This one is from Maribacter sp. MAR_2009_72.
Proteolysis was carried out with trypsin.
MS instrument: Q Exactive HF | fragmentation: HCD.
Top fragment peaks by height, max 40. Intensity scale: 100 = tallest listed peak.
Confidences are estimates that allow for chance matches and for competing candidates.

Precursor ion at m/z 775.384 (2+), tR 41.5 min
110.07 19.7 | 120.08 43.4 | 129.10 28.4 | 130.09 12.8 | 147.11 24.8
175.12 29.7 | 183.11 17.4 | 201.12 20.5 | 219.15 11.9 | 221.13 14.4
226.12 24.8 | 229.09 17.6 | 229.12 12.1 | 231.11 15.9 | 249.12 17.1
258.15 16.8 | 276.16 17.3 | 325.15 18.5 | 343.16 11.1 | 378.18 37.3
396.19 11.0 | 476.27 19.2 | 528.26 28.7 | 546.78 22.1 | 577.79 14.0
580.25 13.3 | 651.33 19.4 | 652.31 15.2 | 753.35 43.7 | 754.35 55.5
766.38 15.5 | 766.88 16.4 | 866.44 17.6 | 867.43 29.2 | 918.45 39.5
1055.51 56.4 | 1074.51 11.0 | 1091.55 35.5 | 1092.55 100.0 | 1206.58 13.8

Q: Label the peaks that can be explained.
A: {"y1 +K": 147.11, "y2 +E": 276.16, "y4 +SL": 476.27, "y8": 918.45, "y9 +H": 1055.51, "y9^2": 528.26, "y10^2 +V": 577.79, "y11^2 +F": 651.33, "b2 +FT": 249.12, "b3 +F": 396.19, "b9": 1074.51, "y1-18": 129.10, "y1-17": 130.09, "y2-18": 258.15, "b2-18": 231.11, "b3-18": 378.18, "a2": 221.13, "precursor-18^2": 766.38, "precursor-17^2": 766.88, "internal SL-18": 183.11, "internal SL": 201.12, "internal NN": 229.09, "imm. H": 110.07, "imm. F": 120.08}

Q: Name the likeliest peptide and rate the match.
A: FTFVHNNVDSLEK
ID confidence: 0.99
Further peaks fit a co-eluting peptide: EVNNPQITFNTDR, 2+, precursor 774.38. Ions: y1 175.12, b2 229.12, b3 343.16, y5 652.31, y6 753.35, y7 866.44, y9 1091.55